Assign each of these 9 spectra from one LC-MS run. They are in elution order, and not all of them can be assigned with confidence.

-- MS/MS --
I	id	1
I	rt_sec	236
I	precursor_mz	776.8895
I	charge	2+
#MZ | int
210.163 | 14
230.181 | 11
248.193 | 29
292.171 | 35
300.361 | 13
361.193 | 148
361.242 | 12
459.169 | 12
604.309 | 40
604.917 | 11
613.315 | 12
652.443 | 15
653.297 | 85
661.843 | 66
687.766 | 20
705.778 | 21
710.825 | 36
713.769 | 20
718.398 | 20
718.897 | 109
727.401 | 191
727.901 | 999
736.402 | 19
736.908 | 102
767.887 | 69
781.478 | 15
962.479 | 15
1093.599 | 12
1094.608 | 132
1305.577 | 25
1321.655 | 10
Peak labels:
mz,ion
230.181,y2-H2O
248.193,y2
292.171,b2
361.193,b3-H3PO4
459.169,b3
604.309,b10-H3PO4++
652.443,y5
653.297,b10++
727.901,prec-H3PO4++
767.887,prec-H2O++
781.478,y6
1094.608,y9
1305.577,b10
Interpretation: R(+6.02)ES(+79.97)PSEER(+6.02)LEPK(+4.03) (70%)

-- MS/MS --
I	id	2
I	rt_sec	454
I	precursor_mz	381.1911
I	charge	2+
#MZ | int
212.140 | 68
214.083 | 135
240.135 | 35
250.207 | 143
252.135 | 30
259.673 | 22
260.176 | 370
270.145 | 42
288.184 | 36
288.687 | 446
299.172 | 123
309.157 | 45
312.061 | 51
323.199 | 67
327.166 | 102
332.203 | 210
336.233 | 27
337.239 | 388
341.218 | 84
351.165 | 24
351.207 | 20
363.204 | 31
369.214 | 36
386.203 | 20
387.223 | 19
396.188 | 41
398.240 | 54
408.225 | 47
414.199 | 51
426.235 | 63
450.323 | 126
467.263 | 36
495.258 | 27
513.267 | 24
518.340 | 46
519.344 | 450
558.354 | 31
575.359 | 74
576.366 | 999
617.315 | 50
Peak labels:
mz,ion
214.083,b3-H3PO4
250.207,y2
260.176,y5-H3PO4++
288.687,y6-H3PO4++
312.061,b3
327.166,b4-H3PO4
332.203,prec-H3PO4++
337.239,y3
414.199,b5-H3PO4
450.323,y4
513.267,b6-H3PO4
519.344,y5-H3PO4
576.366,y6-H3PO4
617.315,y5
Interpretation: SGS(+79.97)ISVK(+4.03) (99%)
Monoisotopic mass: 760.3670 Da; Protein: Arginine/serine-rich protein PNISR (PNISR, Q8TF01)

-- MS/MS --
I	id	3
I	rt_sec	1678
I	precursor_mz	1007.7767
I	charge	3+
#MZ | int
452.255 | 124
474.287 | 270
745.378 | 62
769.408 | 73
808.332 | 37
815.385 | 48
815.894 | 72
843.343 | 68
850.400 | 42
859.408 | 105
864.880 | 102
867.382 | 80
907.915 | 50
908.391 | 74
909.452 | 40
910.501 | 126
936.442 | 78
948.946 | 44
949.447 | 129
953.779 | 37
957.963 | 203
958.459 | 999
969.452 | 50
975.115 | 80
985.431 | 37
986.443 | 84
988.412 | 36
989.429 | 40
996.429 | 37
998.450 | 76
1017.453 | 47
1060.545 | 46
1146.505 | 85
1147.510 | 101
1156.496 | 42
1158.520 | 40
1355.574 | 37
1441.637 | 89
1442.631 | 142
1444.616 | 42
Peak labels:
mz,ion
452.255,y4
843.343,y7
975.115,prec-H3PO4+++
986.443,prec-CH4SO+++
988.412,b9
1017.453,y18++
1060.545,y10-H3PO4
1156.496,b11
1158.520,y10
1444.616,b14
Interpretation: LSQNSM(+15.99)HSSPASSNYQQTTISHS(+79.97)PSSR(+6.02) (50%) or LSQNSM(+15.99)HSSPASSNYQQTTIS(+79.97)HSPSSR(+6.02) (10%)

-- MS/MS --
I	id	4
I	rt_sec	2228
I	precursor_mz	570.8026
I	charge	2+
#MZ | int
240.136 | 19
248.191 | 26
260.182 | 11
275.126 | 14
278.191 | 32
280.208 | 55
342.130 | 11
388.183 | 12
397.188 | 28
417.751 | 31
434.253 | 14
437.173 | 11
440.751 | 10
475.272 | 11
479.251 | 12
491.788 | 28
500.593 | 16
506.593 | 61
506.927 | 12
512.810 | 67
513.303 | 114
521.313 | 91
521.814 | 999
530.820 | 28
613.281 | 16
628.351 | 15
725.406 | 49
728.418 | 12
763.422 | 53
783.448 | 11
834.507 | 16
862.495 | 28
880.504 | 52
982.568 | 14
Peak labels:
mz,ion
260.182,b2
280.208,y2
434.253,b4
440.751,y8-H3PO4++
521.814,prec-H3PO4++
763.422,b7-H3PO4
783.448,y7-H3PO4
862.495,b8-H3PO4
880.504,y8-H3PO4
Interpretation: R(+6.02)PSSFVT(+79.97)VR(+6.02) (50%) or R(+6.02)PS(+79.97)SFVTVR(+6.02) (15%) or R(+6.02)PSS(+79.97)FVTVR(+6.02) (15%)

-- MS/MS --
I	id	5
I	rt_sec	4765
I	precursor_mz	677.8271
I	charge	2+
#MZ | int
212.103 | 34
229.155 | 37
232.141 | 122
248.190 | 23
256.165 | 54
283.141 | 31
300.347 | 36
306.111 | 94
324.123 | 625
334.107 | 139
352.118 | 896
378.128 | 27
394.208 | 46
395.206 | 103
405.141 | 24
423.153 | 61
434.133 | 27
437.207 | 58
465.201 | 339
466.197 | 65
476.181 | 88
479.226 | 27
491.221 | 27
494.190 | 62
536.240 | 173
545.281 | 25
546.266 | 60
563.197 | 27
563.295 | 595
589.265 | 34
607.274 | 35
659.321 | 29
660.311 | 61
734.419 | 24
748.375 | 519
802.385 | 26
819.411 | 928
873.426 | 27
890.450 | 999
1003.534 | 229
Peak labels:
mz,ion
212.103,internal-NP
232.141,y2
256.165,internal-LAA
283.141,internal-ANP
324.123,a3
334.107,b3-H2O
352.118,b3
395.206,y3
437.207,a4
465.201,b4
536.240,b5
546.266,y5-NH3
563.295,y5
589.265,b6-H2O
607.274,b6
748.375,y7
802.385,y8-NH3
819.411,y8
873.426,y9-NH3
890.450,y9
1003.534,y10
Interpretation: C(+47.98)SILAAANPAYGR (85%)
Monoisotopic mass: 1353.6347 Da; Protein: DNA replication licensing factor MCM7 (MCM7, P33993)

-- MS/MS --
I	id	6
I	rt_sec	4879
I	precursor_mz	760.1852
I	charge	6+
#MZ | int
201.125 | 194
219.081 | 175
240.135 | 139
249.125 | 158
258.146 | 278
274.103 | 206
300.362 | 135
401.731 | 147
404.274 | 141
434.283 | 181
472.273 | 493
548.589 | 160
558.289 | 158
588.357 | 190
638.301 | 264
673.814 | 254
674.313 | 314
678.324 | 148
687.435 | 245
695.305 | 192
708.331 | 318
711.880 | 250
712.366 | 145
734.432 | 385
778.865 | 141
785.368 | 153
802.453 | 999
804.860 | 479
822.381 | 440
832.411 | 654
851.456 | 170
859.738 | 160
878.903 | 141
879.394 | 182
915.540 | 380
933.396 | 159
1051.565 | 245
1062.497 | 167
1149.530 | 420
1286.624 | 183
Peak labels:
mz,ion
401.731,b7++
404.274,b3
472.273,y4
558.289,y9++
588.357,b5
678.324,y11-NH3++
687.435,b6
778.865,y13-H3PO4++
802.453,b7
822.381,y14-H3PO4++
851.456,y7
915.540,b8
Interpretation: IR(+6.02)QPSVDLTDDDQTSSVPHSAISDIMSS(+79.97)DQETYSC(+57.02)K(+4.03)PHGR(+6.02) (70%) or IR(+6.02)QPSVDLTDDDQTSSVPHSAISDIMS(+79.97)SDQETYSC(+57.02)K(+4.03)PHGR(+6.02) (10%)

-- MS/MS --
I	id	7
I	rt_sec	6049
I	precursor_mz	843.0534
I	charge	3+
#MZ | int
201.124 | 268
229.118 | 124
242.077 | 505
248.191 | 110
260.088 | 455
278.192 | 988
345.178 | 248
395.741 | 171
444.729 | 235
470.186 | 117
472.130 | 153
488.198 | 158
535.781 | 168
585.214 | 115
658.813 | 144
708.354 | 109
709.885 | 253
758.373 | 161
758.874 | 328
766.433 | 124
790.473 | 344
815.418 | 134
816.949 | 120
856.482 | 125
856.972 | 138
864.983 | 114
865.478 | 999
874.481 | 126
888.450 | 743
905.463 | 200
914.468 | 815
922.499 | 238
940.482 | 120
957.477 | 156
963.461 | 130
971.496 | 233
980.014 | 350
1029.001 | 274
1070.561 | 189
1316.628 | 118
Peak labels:
mz,ion
201.124,internal-TV
229.118,internal-DI
242.077,b3-H2O
260.088,b3
278.192,y2
395.741,y7-H3PO4++
444.729,y7++
470.186,b5-H2O
488.198,b5
535.781,y9-H3PO4++
585.214,b6-NH3
658.813,y11-H3PO4++
708.354,y12-H3PO4++
758.874,y13-H3PO4++
790.473,y7-H3PO4
815.418,y14-H3PO4++
888.450,y7
914.468,y16-H3PO4++
957.477,y8-H3PO4
963.461,y16++
971.496,y17-H3PO4++
1029.001,y18-H3PO4++
1070.561,y9-H3PO4
1316.628,y11-H3PO4
Interpretation: GSDIDNPTLTVMDIS(+79.97)PPSR(+6.02)S(+79.97)PR(+6.02) (95%)
Monoisotopic mass: 2526.1265 Da; Protein: Mitogen-activated protein kinase kinase kinase 2 (MAP3K2, Q9Y2U5)

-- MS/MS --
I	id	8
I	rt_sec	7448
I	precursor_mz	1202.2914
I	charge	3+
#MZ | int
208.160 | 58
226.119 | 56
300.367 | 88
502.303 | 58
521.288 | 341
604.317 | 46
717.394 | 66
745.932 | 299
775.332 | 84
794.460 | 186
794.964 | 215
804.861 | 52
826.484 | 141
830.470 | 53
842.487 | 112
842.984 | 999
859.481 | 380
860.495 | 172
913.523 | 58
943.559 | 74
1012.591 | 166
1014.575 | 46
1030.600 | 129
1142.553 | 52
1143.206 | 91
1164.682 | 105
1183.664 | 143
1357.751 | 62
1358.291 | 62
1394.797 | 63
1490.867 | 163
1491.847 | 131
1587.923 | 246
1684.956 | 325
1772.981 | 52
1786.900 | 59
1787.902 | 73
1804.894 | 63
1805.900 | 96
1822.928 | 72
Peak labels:
mz,ion
208.160,y2
226.119,internal-PQ
502.303,internal-PPPPL
521.288,y5
745.932,y14++
794.460,y15++
794.964,y15++ iso1
842.984,y16++
859.481,y8
1183.664,y11
1490.867,y14
1587.923,y15
1684.956,y16
1822.928,b18-H3PO4
Interpretation: DSFS(+79.97)ATTTPPPPSQLLLSPPPPLPQVPQLPSEGK(+4.03) (15%) or DSFSATTT(+79.97)PPPPSQLLLSPPPPLPQVPQLPSEGK(+4.03) (15%) or DS(+79.97)FSATTTPPPPSQLLLSPPPPLPQVPQLPSEGK(+4.03) (10%) or DSFSATT(+79.97)TPPPPSQLLLSPPPPLPQVPQLPSEGK(+4.03) (5%)

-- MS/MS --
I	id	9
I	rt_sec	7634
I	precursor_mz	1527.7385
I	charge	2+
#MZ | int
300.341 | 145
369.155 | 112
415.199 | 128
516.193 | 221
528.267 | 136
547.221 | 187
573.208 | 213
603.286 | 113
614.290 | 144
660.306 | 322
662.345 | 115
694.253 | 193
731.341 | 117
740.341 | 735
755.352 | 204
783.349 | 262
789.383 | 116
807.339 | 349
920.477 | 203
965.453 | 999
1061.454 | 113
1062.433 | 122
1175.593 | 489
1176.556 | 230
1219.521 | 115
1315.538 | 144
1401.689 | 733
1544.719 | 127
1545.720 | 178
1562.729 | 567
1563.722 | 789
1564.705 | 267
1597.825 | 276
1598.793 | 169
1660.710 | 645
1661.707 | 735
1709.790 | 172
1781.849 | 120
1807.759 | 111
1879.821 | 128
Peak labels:
mz,ion
528.267,y4
740.341,y6
789.383,b8-H2O
920.477,b9
965.453,y8
1175.593,y10
1401.689,y12
1597.825,y14
Interpretation: DFSGLSSLLLEQS(+79.97)PVPEPLPQPDFDDK(+4.03) (90%)
Monoisotopic mass: 3053.4460 Da; Protein: Cell division cycle-associated protein 2 (CDCA2, Q69YH5)

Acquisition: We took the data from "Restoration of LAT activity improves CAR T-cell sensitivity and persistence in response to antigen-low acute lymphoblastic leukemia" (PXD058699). Organism: Homo sapiens. Recorded for this sample: strain: Jurkat (CD22BBz CAR clone) co-incubated with NALM6; material: cells; time: 15 min co-incubation; extract: phosphopeptides (TiO2 and Fe-NTA enrichment); fraction: high pH fraction 6. The protein sample was treated with trypsin for digestion. Spectra were recorded on Q Exactive HF-X using HCD fragmentation.